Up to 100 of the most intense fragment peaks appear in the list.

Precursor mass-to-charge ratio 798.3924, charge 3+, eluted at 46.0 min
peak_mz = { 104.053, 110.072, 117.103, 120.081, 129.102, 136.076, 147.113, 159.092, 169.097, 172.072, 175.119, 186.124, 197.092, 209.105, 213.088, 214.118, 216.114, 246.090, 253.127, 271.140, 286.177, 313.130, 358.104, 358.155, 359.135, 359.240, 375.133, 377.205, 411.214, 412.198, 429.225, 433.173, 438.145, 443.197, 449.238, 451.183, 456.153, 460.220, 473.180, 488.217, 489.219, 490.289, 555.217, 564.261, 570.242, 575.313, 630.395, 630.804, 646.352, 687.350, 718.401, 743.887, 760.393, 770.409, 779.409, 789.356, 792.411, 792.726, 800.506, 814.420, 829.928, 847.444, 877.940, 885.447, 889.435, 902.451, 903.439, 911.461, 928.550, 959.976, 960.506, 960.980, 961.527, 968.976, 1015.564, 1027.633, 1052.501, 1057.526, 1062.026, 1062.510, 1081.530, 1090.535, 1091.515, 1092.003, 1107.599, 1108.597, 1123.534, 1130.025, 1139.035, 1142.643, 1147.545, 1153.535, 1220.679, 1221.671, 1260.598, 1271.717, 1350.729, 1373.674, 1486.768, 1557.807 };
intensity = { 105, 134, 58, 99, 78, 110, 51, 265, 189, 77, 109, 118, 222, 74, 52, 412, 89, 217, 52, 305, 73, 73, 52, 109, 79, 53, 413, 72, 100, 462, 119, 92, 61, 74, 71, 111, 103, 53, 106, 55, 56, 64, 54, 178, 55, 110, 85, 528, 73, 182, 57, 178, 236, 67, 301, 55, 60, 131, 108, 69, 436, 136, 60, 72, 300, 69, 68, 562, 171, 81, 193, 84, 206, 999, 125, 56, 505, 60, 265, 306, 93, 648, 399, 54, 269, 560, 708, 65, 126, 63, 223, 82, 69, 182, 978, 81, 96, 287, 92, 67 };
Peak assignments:
y1	175.119
y3	359.240
y5	575.313
y6	646.352
y7	760.393
y8	889.435
y9	1052.501
y10	1123.534
y11	1260.598
y11^2	630.804
y12	1373.674
y12^2	687.350
y13	1486.768
y13^2	743.887
y14	1557.807
y14^2	779.409
y15^2	829.928
y16^2	911.461
y17^2	968.976
y18^2	1062.026
y19^2	1090.535
y20^2	1147.545
b2	214.118
b3	271.140
y14-H2O^2	770.409
y16-H2O^2	902.451
y17-H2O^2	959.976
y19-H2O^2	1081.530
y20-NH3^2	1139.035
b2-NH3	197.092
b3-H2O	253.127
b5-NH3	555.217
a2	186.124
int NG	172.072
int HA	209.105
int TAL	286.177
int GWD	359.135
int YTAL	449.238
int DYTA	451.183
int NGWD	473.180
immonium H	110.072
immonium Y	136.076
immonium W	159.092
Best match: VNGWDYTALIHAYENASEIAR
ID confidence: very strong
Modified residues: none
Molecular formula: C107H157N29O34
Monoisotopic mass: 2392.1448 Da
Error: +4.4 ppm
Intensity explained: 60%
Bonds covered: 18 of 20
Protein's organism: Cellulophaga lytica
Measured neutral mass: 2392.155 Da

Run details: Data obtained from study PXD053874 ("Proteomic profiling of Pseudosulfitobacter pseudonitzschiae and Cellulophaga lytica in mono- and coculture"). The study's record names Cellulophaga lytica and Pseudosulfitobacter pseudonitzschiae. The sample: material: cells from agar colonies; medium: RMAR agar (1.2% agar). The proteins had been digested by trypsin. Peptides were fragmented with HCD and the spectra were recorded on Orbitrap Exploris 480.